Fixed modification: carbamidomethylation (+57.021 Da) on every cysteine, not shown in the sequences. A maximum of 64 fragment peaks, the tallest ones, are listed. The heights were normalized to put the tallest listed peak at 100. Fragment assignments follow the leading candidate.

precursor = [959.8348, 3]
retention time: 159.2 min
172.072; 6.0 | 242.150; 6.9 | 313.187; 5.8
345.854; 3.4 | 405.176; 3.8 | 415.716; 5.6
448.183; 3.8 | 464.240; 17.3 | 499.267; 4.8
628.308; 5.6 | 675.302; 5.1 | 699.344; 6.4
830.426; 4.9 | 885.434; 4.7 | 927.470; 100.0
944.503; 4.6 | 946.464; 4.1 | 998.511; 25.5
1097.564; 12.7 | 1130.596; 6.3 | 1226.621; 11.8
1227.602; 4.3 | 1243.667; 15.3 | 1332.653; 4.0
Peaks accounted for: y7 = 830.426 | y7^2 = 415.716 | y8 = 927.470 | y8^2 = 464.240 | y9 = 998.511 | y10 = 1097.564 | y11 = 1226.621 | b3 = 242.150 | b4 = 313.187 | b5 = 499.267 | b6 = 628.308 | b7 = 699.344
Candidate sequences:
#1 AAVAWEAGKPLSIEEVEVAPPQAMEVR, fairly high
Modified residues: none
Molecular formula: C128H205N33O40S
Calculated monoisotopic mass: 2876.4742 Da
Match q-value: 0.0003
Neutral mass: 2876.483 Da

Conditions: The peptides result from digestion with trypsin. Instrument | Q Exactive.